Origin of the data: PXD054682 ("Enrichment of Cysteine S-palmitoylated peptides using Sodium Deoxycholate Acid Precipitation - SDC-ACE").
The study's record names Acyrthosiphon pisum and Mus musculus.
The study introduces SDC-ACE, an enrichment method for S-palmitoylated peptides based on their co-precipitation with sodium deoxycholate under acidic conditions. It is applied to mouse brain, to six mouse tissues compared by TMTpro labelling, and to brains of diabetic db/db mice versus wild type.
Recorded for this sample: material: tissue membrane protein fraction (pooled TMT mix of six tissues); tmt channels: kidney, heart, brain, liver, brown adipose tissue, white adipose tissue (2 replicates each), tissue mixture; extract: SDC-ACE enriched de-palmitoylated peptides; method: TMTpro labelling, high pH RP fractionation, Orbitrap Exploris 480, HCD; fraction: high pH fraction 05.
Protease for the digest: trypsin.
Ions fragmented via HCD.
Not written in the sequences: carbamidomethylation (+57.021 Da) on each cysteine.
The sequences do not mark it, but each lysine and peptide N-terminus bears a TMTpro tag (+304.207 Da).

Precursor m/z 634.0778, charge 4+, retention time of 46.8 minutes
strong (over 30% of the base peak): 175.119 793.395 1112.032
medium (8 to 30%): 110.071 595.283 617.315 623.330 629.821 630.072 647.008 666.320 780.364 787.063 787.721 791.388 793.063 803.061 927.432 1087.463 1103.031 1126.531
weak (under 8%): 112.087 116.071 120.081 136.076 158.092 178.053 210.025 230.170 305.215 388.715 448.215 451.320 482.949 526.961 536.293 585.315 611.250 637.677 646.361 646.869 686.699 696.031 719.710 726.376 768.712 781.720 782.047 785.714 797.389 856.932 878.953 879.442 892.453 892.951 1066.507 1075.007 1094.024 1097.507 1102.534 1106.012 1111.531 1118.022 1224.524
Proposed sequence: ERGETKHCFNAFASDR
Probability: 0.99
Modified residues: only the fixed ones
Monoisotopic mass: 2532.2789 Da
Cleavages seen: 10 of 15
Taxon: Mus musculus
Measured neutral mass: 2532.282 Da
Order not fixed by the main ion series: E1-E4, T5-K6, S14-D15
What each peak is:
175.119	y1
448.215	y4
595.283	y5
666.320	y6
780.364	y7
927.432	y8
1087.463	y9
1224.524	y10
879.442	y12++
388.715	b4++
482.949	b7+++
536.293	b8+++
585.315	b9+++
623.330	b10+++
647.008	b11+++
696.031	b12+++
719.710	b13+++
787.063	b15+++
158.092	y1-NH3
629.821	prec-NH3++++
110.071	Imm-H
112.087	Imm-R-NH3
120.081	Imm-F
305.215	cleaved tag
630.072	prec-NH3++++ isotope